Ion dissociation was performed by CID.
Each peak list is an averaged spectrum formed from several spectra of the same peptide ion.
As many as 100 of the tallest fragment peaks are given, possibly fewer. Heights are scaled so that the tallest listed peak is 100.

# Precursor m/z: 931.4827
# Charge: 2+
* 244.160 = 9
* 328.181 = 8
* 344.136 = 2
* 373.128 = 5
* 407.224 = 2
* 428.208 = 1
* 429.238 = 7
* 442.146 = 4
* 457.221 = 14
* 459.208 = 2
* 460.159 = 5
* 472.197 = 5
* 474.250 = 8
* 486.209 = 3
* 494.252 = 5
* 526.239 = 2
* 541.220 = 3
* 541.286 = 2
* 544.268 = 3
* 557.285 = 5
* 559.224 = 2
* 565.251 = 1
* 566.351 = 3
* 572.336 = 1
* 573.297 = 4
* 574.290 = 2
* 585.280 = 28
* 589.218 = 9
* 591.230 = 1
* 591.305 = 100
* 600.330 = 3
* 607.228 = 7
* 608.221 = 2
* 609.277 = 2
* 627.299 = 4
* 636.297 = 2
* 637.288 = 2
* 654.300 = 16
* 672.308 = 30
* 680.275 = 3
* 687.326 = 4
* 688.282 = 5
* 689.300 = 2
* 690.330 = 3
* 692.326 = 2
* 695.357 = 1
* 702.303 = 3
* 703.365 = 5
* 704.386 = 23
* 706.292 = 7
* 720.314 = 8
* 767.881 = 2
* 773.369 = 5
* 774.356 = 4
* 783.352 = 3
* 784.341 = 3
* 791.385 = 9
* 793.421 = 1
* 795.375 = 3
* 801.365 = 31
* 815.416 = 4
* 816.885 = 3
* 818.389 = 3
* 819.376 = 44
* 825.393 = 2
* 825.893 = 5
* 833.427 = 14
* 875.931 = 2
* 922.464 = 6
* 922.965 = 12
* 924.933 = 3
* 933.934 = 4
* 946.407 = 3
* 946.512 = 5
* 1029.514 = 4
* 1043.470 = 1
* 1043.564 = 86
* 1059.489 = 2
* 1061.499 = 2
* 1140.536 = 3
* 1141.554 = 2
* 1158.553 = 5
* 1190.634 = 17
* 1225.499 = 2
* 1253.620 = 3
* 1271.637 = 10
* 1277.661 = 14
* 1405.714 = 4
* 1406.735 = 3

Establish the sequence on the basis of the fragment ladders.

Precursor (2+) at m/z 931.4827: neutral mass 1860.951 Da.

y ions in order from the C-terminus, measured from water plus a proton (19.018):
y2 244.160: +225.142 = a mass that would fit K + P
y3 407.224: +163.064 = Y
y4 494.252: +87.028 = S
y5 591.305: +97.053 = P
y6 704.386: +113.081 = L/I
y7 833.427: +129.041 = E
y8 946.512: +113.085 = L/I
y9 1043.564: +97.052 = P
y10 1190.634: +147.070 = F
y11 1277.661: +87.027 = S
y12 1405.714: +128.053 = Q
Taking the last y ion from MH+ leaves 456.24 = residues not identified by this step

The b ladder begins at 1.007 (a proton) and is read from the N-terminus:
b(n) 328.181: +327.174 = residues not identified by this step
b(n) 457.221: +129.040 = E
b(n) 585.280: +128.059 = Q
b(n) 672.308: +87.028 = S
b(n) 819.376: +147.068 = F
b(n) 1029.514: +210.138 = a mass that would fit L/I + P
b(n) 1158.553: +129.039 = E
b(n) 1271.637: +113.084 = L/I

Reading, N- to C-terminus: <327.174>EQSFPLELPSY<225.142> (unresolved stretches are given as masses). L = Leu or Ile.

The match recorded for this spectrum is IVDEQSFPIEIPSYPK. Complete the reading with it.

Gap 327.174 -> IVD (327.179)
Gap 225.142 -> PK (225.148)
The whole peptide comes to 1860.951 Da, against 1860.951 measured.

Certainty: 0.99
Peak identities: 244.160 (y2+), 328.181 (b3+), 344.136 (int(VDE)), 373.128 (int(DEQ)), 407.224 (y3+), 457.221 (b4+), 460.159 (int(DEQS)), 472.197 (int(VDEQ)), 494.252 (y4+), 557.285 (a5+), 573.297 (y5-H2O+), 574.290 (y5-H2O+ 13C), 585.280 (b5+), 591.305 (y5+), 654.300 (b6-H2O+), 672.308 (b6+), 703.365 (y12++), 704.386 (y6+), 767.881 (y13++), 791.385 (a7+), 801.365 (b7-H2O+), 815.416 (y7-H2O+), 816.885 (y14-NH3++), 819.376 (b7+), 825.393 (y14++), 833.427 (y7+), 922.464 (p-H2O++), 922.965 (p-NH3++), 946.512 (y8+), 1029.514 (b9+), 1043.564 (y9+), 1140.536 (b10-H2O+), 1141.554 (b10-H2O+ 13C), 1158.553 (b10+), 1190.634 (y10+), 1253.620 (b11-H2O+), 1271.637 (b11+), 1277.661 (y11+), 1405.714 (y12+), 1406.735 (y12+ 13C)